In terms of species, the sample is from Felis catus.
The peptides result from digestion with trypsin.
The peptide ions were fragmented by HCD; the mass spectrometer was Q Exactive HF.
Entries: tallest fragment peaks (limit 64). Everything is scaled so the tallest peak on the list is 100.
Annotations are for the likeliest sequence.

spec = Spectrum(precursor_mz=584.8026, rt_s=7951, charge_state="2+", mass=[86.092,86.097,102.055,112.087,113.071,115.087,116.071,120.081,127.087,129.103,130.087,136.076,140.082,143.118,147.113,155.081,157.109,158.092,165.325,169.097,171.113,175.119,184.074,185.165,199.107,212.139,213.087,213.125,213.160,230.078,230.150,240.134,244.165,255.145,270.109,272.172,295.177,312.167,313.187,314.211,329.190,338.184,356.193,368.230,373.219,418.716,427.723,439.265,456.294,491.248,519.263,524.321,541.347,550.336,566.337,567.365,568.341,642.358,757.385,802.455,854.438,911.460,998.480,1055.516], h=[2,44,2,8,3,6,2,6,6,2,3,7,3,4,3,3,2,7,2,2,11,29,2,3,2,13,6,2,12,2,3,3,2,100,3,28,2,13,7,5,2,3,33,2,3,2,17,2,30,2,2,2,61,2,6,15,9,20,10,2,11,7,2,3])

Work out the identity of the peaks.
175.119 -> y1 +R, 456.294 -> y4 +PAI, 642.358 -> y6 +GE, 757.385 -> y7 +D, 854.438 -> y8 +P, 427.723 -> y8²⁺, 911.460 -> y9 +G, 1055.516 -> y11 +GS, 171.113 -> b2 +LG, 157.109 -> y1-H2O, 158.092 -> y1-NH3, 439.265 -> y4-NH3, 418.716 -> y8-H2O²⁺, 240.134 -> b3-H2O, 143.118 -> a2, 230.150 -> a3, 270.109 -> internal-GPD, 86.097 -> imm(L/I), 102.055 -> imm(E), 112.087 -> imm(R-NH3)

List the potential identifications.
LGSGPDGEPAIR
Est. probability: 0.99

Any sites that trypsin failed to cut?
Missed cleavages: none.

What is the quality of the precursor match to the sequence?
Theoretical m/z 584.8015; mass error +1.9 ppm.

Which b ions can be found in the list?
b2.